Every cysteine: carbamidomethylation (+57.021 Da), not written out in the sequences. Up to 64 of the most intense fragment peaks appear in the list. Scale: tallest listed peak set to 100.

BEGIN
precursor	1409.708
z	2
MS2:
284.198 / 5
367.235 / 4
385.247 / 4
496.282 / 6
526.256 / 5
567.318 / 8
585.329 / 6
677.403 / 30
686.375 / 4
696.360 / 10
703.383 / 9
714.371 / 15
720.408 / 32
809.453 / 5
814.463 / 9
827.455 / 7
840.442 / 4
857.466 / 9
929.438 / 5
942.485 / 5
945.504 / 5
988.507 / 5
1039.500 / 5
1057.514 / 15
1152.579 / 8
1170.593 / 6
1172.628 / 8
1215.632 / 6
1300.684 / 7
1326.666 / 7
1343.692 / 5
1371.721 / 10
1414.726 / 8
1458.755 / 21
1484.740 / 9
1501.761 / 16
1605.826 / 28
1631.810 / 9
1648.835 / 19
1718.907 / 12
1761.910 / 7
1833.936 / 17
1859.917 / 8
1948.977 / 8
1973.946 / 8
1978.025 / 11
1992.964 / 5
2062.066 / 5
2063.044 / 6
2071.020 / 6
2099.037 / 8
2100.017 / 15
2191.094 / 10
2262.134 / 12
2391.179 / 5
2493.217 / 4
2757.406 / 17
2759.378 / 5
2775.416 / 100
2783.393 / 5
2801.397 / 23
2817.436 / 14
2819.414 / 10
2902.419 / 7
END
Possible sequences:
  GLLTEAELDDIFSAQNLMHPAYK(+43.01)AK [more likely than not, 80%]
Precursor neutral mass: 2817.401 Da
Peak annotations: b3 (284.198); b4-H2O (367.235); b4 (385.247); b5-H2O (496.282); b6-H2O (567.318); b6 (585.329); a7 (686.375); b7-H2O (696.360); y6-NH3 (703.383); b7 (714.371); y6 (720.408); b8-H2O (809.453); b8 (827.455); y7-NH3 (840.442); y7 (857.466); b9 (942.485); y8 (988.507); b10-H2O (1039.500); b10 (1057.514); b11-H2O (1152.579); b11 (1170.593); y10 (1215.632); y11-NH3 (1326.666); y11 (1343.692); y12 (1414.726); y13-NH3 (1484.740); y13 (1501.761); y14-NH3 (1631.810); y14 (1648.835); y15 (1761.910); y16-NH3 (1859.917); y17-H2O (1973.946); a19 (2071.020); b19 (2099.037)

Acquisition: The analysed material came from Enterobacter cloacae. Sample conditions: strain: ATCC 23355; material: cell lysate; extract: streptavidin enrichment of click-labelled proteins. Enzymatic digestion was performed using trypsin. Data acquired on Q Exactive Plus. Fragment m/z values are singly charged equivalents where a charge could be assigned, and as recorded otherwise.